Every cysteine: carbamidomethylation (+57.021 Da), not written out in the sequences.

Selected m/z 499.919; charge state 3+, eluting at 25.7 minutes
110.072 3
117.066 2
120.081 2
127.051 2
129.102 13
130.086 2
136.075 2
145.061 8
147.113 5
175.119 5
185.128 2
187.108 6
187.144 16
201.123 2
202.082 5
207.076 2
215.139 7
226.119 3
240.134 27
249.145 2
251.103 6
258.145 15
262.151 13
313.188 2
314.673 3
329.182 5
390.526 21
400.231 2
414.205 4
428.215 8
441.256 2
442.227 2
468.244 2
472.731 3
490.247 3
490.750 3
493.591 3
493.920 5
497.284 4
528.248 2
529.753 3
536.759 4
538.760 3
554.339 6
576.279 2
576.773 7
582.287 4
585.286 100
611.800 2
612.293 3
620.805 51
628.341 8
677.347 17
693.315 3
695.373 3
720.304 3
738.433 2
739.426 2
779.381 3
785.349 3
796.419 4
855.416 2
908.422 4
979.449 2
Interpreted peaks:
- 117.066: a1+
- 145.061: b1+
- 175.119: y1+
- 185.128: int IA
- 226.119: int PQ
- 240.134: b2-H2O+
- 258.145: b2+
- 262.151: y2+
- 329.182: b3+
- 390.526: y10+++
- 414.205: y11+++
- 472.731: y8++
- 528.248: y9-NH3++
- 536.759: y9++
- 576.279: y10-H2O++
- 576.773: y10-NH3++
- 585.286: y10++
- 611.800: y11-H2O++
- 612.293: y11-NH3++
- 620.805: y11++
- 677.347: y12++
Possible sequences: {"[Carbamyl]-TIAPQNAPRDESR": 0.99}
PTMs: carbamylation on the N-terminus | Monoisotopic mass: 1496.7332 Da | Bonds covered: 7 of 12 | Observed mass: 1496.735 Da | Residues the ladder does not order: N6-E11

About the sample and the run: Source organism: Homo sapiens. Experimental condition: strain: U2OS; treatment: untreated; time: 0 h; extract: His10-SUMO-2 conjugate purification (denaturing). Proteolytic enzyme: trypsin. Peptide fragmentation: HCD.